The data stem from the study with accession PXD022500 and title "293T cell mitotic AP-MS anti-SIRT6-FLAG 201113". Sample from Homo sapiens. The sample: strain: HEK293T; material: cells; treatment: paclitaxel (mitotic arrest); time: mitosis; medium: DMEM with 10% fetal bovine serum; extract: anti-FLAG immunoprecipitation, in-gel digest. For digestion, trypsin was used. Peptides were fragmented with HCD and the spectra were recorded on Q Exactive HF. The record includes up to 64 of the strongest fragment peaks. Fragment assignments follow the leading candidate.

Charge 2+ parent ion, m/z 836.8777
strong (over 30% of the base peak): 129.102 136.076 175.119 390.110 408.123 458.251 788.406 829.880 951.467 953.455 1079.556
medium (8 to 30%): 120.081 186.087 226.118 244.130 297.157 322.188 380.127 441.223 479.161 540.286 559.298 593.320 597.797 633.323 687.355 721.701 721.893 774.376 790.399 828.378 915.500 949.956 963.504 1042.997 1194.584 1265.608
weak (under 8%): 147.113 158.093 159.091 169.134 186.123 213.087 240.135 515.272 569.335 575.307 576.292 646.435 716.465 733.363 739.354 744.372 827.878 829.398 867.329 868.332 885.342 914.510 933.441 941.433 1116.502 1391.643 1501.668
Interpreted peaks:
| m/z | ion |
|---|---|
| 175.119 | y1 |
| 458.251 | y3 |
| 559.298 | y4 |
| 687.355 | y5 |
| 788.406 | y6 |
| 951.467 | y7 |
| 1079.556 | y8 |
| 540.286 | y8^2+ |
| 1194.584 | y9 |
| 597.797 | y9^2+ |
| 1265.608 | y10 |
| 633.323 | y10^2+ |
| 408.123 | b3 |
| 479.161 | b4 |
| 885.342 | b7 |
| 158.093 | y1-NH3 |
| 441.223 | y3-NH3 |
| 933.441 | y7-H2O |
| 390.110 | b3-H2O |
| 867.329 | b7-H2O |
| 380.127 | a3 |
| 827.878 | prec-H2O^2+ |
| 244.130 | int(DK) |
| 136.076 | Imm-Y |
| 159.091 | Imm-W |
| 868.332 | b7-H2O isotope |
Top candidate: C[Pyro-carbamidomethyl]TYADKYTQTPWR
Match confidence: 70%
Runners-up: none close
Precursor neutral mass: 1671.741 Da